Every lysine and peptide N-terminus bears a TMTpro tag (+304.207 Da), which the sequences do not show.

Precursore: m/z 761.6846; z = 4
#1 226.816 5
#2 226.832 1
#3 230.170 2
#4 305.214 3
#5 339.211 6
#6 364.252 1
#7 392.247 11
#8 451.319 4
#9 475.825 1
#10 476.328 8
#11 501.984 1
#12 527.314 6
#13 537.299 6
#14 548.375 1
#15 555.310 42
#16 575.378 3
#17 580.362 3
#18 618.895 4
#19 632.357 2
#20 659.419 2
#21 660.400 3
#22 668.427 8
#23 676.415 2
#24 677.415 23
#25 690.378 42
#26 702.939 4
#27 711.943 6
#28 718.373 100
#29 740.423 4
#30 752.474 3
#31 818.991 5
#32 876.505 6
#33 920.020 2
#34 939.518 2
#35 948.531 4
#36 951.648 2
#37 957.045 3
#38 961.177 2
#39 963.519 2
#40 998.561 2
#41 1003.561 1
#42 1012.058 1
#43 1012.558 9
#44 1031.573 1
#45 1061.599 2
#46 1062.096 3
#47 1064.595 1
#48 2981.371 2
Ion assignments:
305.214  tag ion
339.211  y3^2+
451.319  y1
476.328  b3^2+
575.378  b5^2+
580.362  y2
618.895  b6^2+
659.419  b7-H2O^2+
668.427  b7^2+
677.415  y3
702.939  b8-H2O^2+
711.943  b8^2+
752.474  b9-H2O^2+
818.991  b10^2+
876.505  b11^2+
920.020  b12^2+
939.518  b13-H2O^2+
948.531  b13^2+
951.648  b3
1003.561  b14-H2O^2+
1012.558  b14^2+
1062.096  b15^2+
Proposed peptides:
  TKIPTSVSVDDSGQVMIPEK	confident
Modifications: only the fixed ones; Formula: C115[13C]21H230N26[15N]6O42S; Theoretical neutral mass: 3042.7093 Da; Mass error: +0.0 ppm; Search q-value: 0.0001; Protein match: Hemolysin-type calcium binding protein / bacteriocin (frpC, Q6ML14); Location: 149-168; Organism: Bdellovibrio bacteriovorus

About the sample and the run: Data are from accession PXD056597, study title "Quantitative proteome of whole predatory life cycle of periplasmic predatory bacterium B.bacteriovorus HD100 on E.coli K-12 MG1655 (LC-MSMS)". Species: Bdellovibrio bacteriovorus HD100. The sample: strain: HD100 and K-12 MG1655; material: cell pellet; genotype: wild type; medium: Ca/HEPES buffer. Digestion enzyme: trypsin. The mass spectrometer was Orbitrap Fusion Lumos.